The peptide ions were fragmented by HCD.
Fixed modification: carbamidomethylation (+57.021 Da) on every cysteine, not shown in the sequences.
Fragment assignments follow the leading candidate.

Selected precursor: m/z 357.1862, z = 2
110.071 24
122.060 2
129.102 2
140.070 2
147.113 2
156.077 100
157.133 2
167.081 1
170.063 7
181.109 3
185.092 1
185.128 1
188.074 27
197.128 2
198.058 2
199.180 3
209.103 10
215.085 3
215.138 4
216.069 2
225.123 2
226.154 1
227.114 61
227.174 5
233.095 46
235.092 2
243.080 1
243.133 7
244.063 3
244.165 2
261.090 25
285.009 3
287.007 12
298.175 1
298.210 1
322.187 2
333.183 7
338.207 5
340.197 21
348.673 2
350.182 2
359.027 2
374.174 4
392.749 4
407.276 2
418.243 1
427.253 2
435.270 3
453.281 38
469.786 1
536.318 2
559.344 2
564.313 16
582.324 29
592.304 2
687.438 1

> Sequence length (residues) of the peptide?
Residues: 6.

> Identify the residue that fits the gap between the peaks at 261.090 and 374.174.
With a residue mass of 113.084, leucine or isoleucine (L/I) matches the gap of 113.084.

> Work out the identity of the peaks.
ion	m/z
y1	156.077
y2	227.114
a2	233.095
y4	453.281
y5	582.324
b2	261.090
Imm-H	110.071
y3	340.197
y5-H2O	564.313
y2-H2O	209.103
internal EL	243.133
internal LL	227.174
internal EL-CO	215.138
b3	374.174
internal LL-CO	199.180
y4-H2O	435.270
internal ELLA	427.253
y3-H2O	322.187
internal LA-CO	157.133
internal EL-H2O	225.123
parent-NH3++	348.673
b2-H2O	243.080
internal LA	185.128
internal LLA	298.210

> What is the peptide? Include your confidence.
{"MELLAH": "98%"}

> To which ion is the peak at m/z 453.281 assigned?
m/z 453.281 corresponds to y4, i.e. the last 4 residues (LLAH), charge 1+.

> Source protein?
Glutathione S-transferase kappa 1 (GSTK1, Q9Y2Q3), residues 203 to 208.